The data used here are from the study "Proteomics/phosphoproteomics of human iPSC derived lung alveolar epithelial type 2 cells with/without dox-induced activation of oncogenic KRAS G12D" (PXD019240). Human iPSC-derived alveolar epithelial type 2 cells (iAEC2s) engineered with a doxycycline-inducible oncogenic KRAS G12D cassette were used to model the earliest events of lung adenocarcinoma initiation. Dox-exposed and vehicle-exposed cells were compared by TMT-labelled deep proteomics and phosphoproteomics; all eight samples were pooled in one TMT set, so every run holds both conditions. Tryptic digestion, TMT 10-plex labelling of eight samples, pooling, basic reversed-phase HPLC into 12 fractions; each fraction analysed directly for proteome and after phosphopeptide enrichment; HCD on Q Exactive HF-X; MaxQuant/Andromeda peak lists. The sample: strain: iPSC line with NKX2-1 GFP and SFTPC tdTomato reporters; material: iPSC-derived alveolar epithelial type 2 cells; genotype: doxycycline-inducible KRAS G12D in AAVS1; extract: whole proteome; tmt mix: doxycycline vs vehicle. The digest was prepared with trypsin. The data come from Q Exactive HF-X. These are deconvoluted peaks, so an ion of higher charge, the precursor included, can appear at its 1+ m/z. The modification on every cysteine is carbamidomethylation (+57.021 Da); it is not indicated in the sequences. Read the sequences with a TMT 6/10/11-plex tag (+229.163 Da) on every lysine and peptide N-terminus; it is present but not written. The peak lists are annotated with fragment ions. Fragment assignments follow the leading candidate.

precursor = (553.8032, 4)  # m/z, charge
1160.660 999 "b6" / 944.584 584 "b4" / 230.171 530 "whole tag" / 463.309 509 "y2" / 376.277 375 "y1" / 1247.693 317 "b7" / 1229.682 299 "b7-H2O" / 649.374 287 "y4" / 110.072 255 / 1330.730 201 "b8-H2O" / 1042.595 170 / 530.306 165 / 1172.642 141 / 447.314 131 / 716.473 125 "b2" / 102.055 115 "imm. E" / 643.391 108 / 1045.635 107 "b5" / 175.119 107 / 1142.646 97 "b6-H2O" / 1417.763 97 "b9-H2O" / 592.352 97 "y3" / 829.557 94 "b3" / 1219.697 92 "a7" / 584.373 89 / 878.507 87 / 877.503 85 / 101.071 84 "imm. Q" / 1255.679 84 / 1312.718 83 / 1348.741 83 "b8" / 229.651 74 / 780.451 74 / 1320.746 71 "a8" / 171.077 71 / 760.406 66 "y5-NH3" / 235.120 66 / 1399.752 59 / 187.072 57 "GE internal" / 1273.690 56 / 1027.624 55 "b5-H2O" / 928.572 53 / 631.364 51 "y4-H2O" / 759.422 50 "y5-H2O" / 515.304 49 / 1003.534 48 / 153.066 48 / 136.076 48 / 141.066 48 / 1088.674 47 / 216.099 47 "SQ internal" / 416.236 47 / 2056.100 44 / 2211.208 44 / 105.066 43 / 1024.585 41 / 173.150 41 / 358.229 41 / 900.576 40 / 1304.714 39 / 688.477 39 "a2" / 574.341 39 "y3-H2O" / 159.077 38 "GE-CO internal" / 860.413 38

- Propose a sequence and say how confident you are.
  {"KEIDTDSTSQGESK": "99%"}

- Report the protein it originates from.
  E3 SUMO-protein ligase RanBP2 (RANBP2, P49792), residues 2823 to 2836.